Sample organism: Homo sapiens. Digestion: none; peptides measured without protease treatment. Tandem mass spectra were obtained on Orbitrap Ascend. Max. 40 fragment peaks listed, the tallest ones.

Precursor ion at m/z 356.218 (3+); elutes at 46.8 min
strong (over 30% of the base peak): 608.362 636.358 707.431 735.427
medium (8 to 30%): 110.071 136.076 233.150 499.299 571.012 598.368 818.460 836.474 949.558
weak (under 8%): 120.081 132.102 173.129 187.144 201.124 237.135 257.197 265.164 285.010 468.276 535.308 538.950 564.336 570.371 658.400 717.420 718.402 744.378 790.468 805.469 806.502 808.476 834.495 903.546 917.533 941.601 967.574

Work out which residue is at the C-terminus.
L/I = leucine or isoleucine.

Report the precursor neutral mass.
Computed: 1065.632 Da. Method: (m/z − 1.00728) × 3.

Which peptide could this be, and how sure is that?
VTRLQHVTI
Chance of being right: 99%
Next best: none in contention

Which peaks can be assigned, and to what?
| m/z | ion |
|---|---|
| 132.102 | y1 +I |
| 233.150 | y2 +T |
| 967.574 | y8 |
| 201.124 | b2 +VT |
| 598.368 | b5 +RLQ |
| 735.427 | b6 +H |
| 834.495 | b7 +V |
| 468.276 | b8++ +T |
| 949.558 | y8-H2O |
| 717.420 | b6-H2O |
| 718.402 | b6-NH3 |
| 917.533 | b8-H2O |
| 173.129 | a2 |
| 570.371 | a5 |
| 707.431 | a6 |
| 806.502 | a7 |
| 499.299 | internal TRLQ |
| 535.308 | internal RLQH |
| 110.071 | imm(H) |

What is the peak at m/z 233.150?
For m/z 233.150, the assignment is y2: the last 2 residues (TI), charge 1+.

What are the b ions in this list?
b2, b5, b6, b7 and b8.

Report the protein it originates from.
E3 ubiquitin-protein ligase RNF213 (RNF213, Q63HN8), residues 3455 to 3463.